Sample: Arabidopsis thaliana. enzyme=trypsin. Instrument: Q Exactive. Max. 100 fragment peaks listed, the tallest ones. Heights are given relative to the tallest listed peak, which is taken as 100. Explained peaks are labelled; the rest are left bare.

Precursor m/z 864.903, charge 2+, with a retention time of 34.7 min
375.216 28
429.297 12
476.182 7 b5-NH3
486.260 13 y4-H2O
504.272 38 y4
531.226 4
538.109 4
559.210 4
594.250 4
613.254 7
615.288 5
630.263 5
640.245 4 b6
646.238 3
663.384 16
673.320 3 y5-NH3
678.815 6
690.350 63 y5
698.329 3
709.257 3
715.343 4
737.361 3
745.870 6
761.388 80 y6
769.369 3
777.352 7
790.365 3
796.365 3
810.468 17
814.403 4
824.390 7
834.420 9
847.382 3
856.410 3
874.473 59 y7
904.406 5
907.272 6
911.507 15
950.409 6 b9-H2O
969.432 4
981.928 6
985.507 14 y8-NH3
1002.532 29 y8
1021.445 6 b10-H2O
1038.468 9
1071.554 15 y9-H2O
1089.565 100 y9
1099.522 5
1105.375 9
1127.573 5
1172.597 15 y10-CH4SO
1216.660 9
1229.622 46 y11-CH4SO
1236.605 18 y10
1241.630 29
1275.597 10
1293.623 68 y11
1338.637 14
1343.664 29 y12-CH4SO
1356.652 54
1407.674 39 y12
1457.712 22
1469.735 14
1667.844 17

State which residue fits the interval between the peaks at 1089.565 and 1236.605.
Gap of 147.040 observed, consistent with residue mass 147.035 for methionine (M) with oxidation.

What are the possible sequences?
SSFNGM(+15.99)SQLAWEVEK - very high

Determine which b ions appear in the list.
b6.

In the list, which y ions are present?
y4, y5, y6, y7, y8, y9, y10, y11 and y12.

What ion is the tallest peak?
m/z 1089.565 is assigned as y9, that is, the last 9 residues (SQLAWEVEK), charge 1+.

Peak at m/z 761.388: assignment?
Identity of m/z 761.388: y6 - the last 6 residues (AWEVEK), charge 1+.